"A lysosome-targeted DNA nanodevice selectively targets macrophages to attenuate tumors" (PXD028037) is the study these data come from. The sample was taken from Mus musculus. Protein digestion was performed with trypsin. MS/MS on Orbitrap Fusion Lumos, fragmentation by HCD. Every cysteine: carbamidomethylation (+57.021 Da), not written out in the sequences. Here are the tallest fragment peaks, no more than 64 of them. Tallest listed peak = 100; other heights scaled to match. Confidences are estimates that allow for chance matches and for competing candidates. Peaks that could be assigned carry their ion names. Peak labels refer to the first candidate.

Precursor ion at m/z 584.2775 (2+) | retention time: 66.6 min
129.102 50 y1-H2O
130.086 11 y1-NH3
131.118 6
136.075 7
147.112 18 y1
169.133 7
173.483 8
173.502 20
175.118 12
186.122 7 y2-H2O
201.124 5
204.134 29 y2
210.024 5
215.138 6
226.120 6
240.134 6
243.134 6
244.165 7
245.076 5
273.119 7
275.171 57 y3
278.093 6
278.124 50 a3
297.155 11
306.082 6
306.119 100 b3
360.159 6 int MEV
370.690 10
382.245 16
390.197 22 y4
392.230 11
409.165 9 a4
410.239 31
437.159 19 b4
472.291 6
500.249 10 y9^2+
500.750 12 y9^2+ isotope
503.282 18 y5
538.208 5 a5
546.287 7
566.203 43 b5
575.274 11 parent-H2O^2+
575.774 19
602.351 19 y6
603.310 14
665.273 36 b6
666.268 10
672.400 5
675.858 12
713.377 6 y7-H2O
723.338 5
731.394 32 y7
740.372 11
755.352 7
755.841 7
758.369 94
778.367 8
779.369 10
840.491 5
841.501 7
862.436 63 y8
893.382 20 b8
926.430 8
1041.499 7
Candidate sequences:
#1 AN[Ammonia-loss]HMEVLDAGK, likely, 75%